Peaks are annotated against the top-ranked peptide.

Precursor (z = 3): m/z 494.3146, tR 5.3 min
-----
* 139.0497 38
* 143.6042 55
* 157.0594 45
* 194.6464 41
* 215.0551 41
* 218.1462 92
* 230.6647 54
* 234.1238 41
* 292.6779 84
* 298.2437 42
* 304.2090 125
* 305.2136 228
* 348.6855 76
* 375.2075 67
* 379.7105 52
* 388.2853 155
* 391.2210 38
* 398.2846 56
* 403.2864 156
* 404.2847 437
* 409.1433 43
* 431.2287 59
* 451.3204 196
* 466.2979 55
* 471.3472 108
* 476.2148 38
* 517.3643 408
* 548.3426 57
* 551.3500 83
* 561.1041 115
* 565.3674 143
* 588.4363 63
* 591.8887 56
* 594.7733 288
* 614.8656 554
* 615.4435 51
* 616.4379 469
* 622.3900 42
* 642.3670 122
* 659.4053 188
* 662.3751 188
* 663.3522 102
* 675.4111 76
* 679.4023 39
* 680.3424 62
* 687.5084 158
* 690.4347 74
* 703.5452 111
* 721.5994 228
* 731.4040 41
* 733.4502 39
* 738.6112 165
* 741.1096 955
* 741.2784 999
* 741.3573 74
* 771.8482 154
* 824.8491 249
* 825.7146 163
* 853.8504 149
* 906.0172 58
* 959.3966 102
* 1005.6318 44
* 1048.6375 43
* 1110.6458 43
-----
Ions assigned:
tag ion	305.2136
y4-NH3^2	375.2075
b1	404.2847
y1	451.3204
b2	517.3643
y2-NH3	548.3426
y2	565.3674
a3	588.4363
b3	616.4379
y3-NH3	662.3751
y3	679.4023
ID: (+304.21)-VLVVSNNK(+304.21) (0.98)
Elemental formula: C54[13C]14H119N13[15N]4O18
Calculated mass: 1479.9270 Da
Mass error: -3.4 ppm
Explained intensity: 24%
Bonds covered: 6 of 7
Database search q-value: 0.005
Protein match: Leucine-rich repeat and calponin homology domain-containing protein 2 (LRCH2, Q5VUJ6)
Species: Homo sapiens

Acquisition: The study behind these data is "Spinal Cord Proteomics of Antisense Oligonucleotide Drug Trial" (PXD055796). The origin of the sample is Homo sapiens. Experimental condition: run type: fraction series; material: spinal cord tissue; extract: high-pH reversed-phase peptide fraction; fraction: 28. Cleaved with trypsin. Measured on Orbitrap Astral (HCD).